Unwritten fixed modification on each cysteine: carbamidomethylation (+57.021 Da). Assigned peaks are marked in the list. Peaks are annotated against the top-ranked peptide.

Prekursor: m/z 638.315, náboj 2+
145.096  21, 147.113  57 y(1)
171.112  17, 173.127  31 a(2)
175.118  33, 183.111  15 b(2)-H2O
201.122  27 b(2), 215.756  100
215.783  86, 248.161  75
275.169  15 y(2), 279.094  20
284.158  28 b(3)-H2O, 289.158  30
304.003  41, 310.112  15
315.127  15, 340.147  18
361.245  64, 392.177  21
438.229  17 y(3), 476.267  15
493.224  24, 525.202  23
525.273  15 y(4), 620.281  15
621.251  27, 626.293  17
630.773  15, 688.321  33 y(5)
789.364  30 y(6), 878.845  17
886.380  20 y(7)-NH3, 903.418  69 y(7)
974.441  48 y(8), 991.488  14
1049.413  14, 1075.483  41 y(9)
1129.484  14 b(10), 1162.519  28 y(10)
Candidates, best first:
  LSTANTYSYQK - 0.99
Chemical formula: C56H86N14O20
Calculated monoisotopic mass: 1274.6143 Da
Share of listed intensity explained: 40%
Bond coverage: 10 of 10
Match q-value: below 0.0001
Protein match: JmjC domain-containing protein 8 (JMJD8, A0A3Q1N4Y8)
Species: Bos taurus
Order not fixed by the main ion series: none

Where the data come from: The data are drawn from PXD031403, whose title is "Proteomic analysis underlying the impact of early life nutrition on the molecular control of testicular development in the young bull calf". The sample analysed here came from Bos taurus. Sample conditions: material: testes parenchyma. Proteolysis: trypsin. MS instrument: Q Exactive | fragmentation: HCD.